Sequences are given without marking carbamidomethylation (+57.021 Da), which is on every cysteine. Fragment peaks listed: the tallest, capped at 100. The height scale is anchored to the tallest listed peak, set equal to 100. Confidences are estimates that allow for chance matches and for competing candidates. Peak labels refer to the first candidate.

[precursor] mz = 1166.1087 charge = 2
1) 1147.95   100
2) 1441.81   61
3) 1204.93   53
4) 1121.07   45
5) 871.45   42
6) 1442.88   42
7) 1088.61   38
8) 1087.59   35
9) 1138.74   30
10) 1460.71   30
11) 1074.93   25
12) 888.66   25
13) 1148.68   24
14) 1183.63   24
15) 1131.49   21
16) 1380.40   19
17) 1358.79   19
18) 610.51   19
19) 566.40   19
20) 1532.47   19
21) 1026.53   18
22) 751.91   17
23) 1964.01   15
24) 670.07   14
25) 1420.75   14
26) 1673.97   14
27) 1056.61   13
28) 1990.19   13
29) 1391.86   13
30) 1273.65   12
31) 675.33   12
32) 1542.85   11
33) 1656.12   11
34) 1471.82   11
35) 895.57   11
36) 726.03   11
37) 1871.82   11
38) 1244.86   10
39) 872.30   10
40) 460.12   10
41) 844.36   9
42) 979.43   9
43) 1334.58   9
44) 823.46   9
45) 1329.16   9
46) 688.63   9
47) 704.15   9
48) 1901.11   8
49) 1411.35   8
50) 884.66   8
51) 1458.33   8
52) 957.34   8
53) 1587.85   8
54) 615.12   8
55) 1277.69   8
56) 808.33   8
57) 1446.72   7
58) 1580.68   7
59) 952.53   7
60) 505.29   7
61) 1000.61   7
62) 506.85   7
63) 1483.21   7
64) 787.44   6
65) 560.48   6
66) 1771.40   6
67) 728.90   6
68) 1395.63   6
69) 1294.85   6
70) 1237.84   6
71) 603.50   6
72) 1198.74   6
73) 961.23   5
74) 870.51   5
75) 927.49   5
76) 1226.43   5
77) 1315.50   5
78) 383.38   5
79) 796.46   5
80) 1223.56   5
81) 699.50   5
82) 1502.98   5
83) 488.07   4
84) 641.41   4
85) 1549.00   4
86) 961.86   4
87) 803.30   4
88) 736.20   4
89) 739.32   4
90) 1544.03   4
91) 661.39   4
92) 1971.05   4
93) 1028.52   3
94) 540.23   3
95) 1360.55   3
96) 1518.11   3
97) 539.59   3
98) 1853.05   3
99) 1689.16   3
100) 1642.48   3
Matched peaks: none made
Match: unassigned

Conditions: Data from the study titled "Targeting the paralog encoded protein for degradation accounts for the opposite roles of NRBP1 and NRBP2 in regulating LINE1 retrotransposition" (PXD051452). The sample comes from Homo sapiens. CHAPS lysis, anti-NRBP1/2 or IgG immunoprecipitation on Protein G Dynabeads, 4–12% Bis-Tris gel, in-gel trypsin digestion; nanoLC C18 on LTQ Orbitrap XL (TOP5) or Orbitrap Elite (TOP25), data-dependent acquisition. Experimental condition: strain: MCF-7; material: cells; extract: immunoprecipitate, in-gel trypsin digest. Digestion protease: trypsin. Low-resolution MS/MS; allow 0.5 m/z on fragment masses.